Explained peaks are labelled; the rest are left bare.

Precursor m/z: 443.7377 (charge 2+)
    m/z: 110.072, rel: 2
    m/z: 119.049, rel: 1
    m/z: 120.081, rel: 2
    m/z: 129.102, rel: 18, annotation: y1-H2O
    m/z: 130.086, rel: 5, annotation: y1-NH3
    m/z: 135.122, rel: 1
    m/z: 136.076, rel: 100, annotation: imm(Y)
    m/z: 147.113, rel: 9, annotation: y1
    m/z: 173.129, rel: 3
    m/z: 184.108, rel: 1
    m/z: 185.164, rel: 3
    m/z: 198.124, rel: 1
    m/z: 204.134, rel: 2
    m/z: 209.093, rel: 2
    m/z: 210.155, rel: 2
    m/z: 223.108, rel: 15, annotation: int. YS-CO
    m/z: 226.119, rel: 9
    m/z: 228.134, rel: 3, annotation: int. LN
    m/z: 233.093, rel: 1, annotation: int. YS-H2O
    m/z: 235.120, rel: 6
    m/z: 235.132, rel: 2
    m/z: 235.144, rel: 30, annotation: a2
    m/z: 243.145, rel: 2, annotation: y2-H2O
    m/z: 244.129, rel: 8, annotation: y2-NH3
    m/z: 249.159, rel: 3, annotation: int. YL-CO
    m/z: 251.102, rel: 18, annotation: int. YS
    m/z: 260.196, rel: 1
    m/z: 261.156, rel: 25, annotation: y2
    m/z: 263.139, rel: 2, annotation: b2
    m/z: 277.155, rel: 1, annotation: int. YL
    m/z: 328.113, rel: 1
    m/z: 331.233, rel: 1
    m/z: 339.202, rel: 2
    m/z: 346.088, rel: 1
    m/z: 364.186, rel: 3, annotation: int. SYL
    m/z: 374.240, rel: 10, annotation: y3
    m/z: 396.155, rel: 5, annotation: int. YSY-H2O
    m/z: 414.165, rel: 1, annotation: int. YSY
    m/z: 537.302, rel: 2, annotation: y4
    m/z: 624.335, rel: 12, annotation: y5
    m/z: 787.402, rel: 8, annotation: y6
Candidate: VYSYLNK
Estimated confidence: 99%
Modifications: none
Molecular formula: C42H63N9O12
Calculated mass: 885.4596 Da
Explained intensity: 87%
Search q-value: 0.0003
Source protein: NPC intracellular cholesterol transporter 2 (Npc2, Q9Z0J0)
Residues: 106-112
Neutral mass: 885.461 Da

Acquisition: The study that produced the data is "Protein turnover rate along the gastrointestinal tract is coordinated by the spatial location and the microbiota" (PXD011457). Sample source (organism): Mus musculus. Protease used: trypsin. Fragmentation method: HCD.